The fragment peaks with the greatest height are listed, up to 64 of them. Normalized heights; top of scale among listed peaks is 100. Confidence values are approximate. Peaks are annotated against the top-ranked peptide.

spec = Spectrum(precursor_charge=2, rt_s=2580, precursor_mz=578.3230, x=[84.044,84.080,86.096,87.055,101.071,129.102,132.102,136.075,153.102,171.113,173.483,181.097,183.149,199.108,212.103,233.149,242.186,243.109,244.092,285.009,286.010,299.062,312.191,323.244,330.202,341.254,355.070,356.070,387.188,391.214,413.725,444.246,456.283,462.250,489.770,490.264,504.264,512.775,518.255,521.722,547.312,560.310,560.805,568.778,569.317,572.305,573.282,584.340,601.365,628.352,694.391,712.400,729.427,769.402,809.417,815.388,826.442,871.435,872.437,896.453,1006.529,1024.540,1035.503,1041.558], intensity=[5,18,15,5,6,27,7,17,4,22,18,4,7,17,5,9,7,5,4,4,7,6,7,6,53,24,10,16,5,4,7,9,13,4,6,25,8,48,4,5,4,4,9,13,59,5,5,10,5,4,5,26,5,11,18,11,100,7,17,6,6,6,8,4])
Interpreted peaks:
m/z 132.10: y1 +L
m/z 233.15: y2 +T
m/z 330.20: y3 +P
m/z 444.25: y4 +N
m/z 572.31: y5 +Q
m/z 815.39: y7 +DQ
m/z 242.19: b2 +KL
m/z 341.25: b3 +V
m/z 456.28: b4 +D
m/z 584.34: b5 +Q
m/z 712.40: b6 +Q
m/z 826.44: b7 +N
m/z 413.73: b7++
m/z 462.25: b8++ +P
m/z 1024.54: b9 +T
m/z 512.78: b9++
m/z 312.19: y3-H2O
m/z 896.45: y8-H2O
m/z 323.24: b3-H2O
m/z 694.39: b6-H2O
m/z 809.42: b7-NH3
m/z 1006.53: b9-H2O
m/z 504.26: b9-NH3++
m/z 569.32: parent-H2O++
m/z 171.11: int PT-CO
m/z 181.10: int PT-H2O
m/z 199.11: int PT
m/z 212.10: int NP
m/z 243.11: int QN
m/z 244.09: int DQ
m/z 84.04: immonium Q-NH3
m/z 84.08: immonium K-NH3
m/z 86.10: immonium L/I
m/z 87.06: immonium N
m/z 101.07: immonium Q
Putative peptide: KLVDQQNPTL
Match confidence: 99%
Other candidates: n/a
Formula: C50H86N14O17; Share of listed intensity explained: 68%; Bond coverage: 8 of 9; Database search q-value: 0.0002

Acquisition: Taxon: Homo sapiens. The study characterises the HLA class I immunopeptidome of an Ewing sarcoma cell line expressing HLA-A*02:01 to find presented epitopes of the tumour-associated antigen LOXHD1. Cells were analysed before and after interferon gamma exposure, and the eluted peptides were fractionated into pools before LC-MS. Peptides analyzed as is, no protease digest. Spectra from Orbitrap Fusion, fragmentation method HCD.